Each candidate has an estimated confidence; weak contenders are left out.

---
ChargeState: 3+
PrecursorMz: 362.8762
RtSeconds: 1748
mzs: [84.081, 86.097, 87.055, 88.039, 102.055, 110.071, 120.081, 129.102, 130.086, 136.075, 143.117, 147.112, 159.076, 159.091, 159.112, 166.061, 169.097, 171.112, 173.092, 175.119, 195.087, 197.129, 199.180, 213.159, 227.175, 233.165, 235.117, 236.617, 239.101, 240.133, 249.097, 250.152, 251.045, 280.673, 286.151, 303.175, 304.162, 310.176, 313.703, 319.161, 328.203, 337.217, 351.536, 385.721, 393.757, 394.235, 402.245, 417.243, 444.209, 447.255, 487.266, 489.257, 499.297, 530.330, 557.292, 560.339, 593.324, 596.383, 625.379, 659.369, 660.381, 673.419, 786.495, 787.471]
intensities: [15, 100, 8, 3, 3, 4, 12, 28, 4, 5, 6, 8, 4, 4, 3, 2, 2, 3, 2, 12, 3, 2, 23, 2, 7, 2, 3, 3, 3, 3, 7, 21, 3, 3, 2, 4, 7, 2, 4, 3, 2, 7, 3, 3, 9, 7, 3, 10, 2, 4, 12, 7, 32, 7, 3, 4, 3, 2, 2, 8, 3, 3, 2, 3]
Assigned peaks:
84.081	imm. K-NH3
86.097	imm. L/I
102.055	imm. E
143.117	a2
171.112	b2
175.119	y1
286.151	y2-H2O
304.162	y2
385.721	y6-NH3²⁺
394.235	y6²⁺
417.243	y3
444.209	int. GEKE
487.266	y8²⁺
530.330	y4
557.292	b5
659.369	y5
787.471	y6
Plausible peptides:
#1 LGEKEILER (secure)
Modifications: none
Chemical formula: C47H83N13O16
Precursor mass error: -1.2 ppm
Share of listed intensity explained: 42%
Organism: Bos taurus
Measured neutral mass: 1085.607 Da
Stretches of unproven order: none

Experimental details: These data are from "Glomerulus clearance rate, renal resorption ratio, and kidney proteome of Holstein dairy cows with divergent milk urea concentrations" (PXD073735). Derived from Bos taurus. Sample conditions: strain: German Holstein; material: kidney cortex and medulla; medium: total mixed ration, 15% crude protein. Cleavage enzyme: trypsin. MS/MS acquired on Q Exactive HF.